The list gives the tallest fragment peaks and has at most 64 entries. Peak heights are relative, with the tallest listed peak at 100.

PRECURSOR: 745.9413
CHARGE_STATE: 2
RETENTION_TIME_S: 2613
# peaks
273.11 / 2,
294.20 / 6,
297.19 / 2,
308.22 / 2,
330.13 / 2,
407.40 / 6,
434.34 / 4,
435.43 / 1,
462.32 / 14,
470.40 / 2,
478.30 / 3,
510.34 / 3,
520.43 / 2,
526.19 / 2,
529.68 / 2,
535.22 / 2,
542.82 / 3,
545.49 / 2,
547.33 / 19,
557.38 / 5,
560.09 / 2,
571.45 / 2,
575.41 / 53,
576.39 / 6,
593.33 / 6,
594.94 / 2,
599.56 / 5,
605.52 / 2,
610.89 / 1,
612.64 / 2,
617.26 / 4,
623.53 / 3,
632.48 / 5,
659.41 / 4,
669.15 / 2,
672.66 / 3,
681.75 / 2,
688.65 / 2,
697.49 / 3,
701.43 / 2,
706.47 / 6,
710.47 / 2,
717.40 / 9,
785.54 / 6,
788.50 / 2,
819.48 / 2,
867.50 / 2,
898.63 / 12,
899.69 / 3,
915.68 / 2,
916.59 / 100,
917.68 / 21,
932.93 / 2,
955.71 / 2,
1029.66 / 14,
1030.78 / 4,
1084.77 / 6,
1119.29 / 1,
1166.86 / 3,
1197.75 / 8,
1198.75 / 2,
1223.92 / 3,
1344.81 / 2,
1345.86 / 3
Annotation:
294.20  y2 +FK
407.40  y3 +L
593.33  y5 +GE
706.47  y6 +I
819.48  y7 +I
916.59  y8 +P
1029.66  y9 +I
1166.86  y10 +H
1223.92  y11 +G
669.15  y12(2+) +L
697.49  y13(2+) +G
462.32  b5
575.41  b6 +I
785.54  b8 +PI
898.63  b9 +I
478.30  b10(2+) +G
1084.77  b11 +E
542.82  b11(2+)
1197.75  b12 +L
1344.81  b13 +F
557.38  b6-18
434.34  a5
547.33  a6
899.69  b9 iso1
917.68  y8 iso1
1030.78  y9 iso1
1198.75  b12 iso1
Assignment: PGLGHIPIIGELFK
Confidence: very strong, 99%
Modified residues: none | Molecular formula: C72H115N17O17 | Precursor mass error: +1.6 ppm | Bond coverage: 13 of 13 | Neutral mass: 1489.868 Da | Termini: one end was not made by the enzyme | Residues the ladder does not order: none

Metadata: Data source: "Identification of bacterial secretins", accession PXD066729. The proteins had been digested by trypsin. Instrument = LTQ Orbitrap Elite; fragmentation = CID. Fragment masses are of low resolution, good to about 0.5 m/z.